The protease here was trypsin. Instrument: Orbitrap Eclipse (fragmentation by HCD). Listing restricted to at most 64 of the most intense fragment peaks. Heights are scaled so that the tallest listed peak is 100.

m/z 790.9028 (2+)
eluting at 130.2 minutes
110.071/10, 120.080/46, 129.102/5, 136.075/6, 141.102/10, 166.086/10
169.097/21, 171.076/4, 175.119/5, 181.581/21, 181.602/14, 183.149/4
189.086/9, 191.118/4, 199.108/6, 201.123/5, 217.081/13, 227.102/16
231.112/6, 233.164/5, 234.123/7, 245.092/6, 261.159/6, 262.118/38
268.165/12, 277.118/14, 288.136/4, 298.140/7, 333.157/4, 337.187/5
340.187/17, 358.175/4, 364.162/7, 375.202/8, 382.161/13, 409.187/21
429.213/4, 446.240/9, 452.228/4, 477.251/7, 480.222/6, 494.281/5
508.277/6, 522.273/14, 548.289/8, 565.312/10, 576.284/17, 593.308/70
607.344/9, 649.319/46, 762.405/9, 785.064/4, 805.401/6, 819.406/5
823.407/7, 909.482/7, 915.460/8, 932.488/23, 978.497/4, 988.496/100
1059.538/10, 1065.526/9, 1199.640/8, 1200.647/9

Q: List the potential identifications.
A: FNFLAPELPAVSEF - 0.99

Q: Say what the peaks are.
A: 120.080 [imm F]; 141.102 [int(AP-CO)]; 166.086 [y1+]; 169.097 [int(AP)]; 189.086 [int(SE-CO)]; 199.108 [int(PE-CO)]; 217.081 [int(SE)]; 227.102 [int(PE)]; 233.164 [int(FL-CO)]; 234.123 [a2+]; 245.092 [b2-NH3+]; 261.159 [int(FL)]; 262.118 [b2+]; 268.165 [int(PAV)]; 277.118 [y2-H2O+]; 298.140 [int(APE)]; 340.187 [int(PEL)]; 375.202 [int(NFL)]; 382.161 [y3+]; 409.187 [b3+]; 446.240 [int(NFLA)]; 508.277 [int(PELPA)]; 522.273 [b4+]; 565.312 [a5+]; 576.284 [b5-NH3+]; 593.308 [b5+]; 607.344 [int(PELPAV)]; 649.319 [y6+]; 762.405 [y7+]; 819.406 [b7+]; 915.460 [b8-NH3+]; 932.488 [b8+]; 988.496 [y9+]; 1059.538 [y10+]; 1199.640 [b11+]; 1200.647 [b11+ M+1]

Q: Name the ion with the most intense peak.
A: For m/z 988.496, the assignment is y9+: the last 9 residues (PELPAVSEF), charge 1+.

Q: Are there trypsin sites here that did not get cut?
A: None.

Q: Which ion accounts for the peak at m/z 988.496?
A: The peak at m/z 988.496 comes from y9+, that is, the last 9 residues (PELPAVSEF), charge 1+.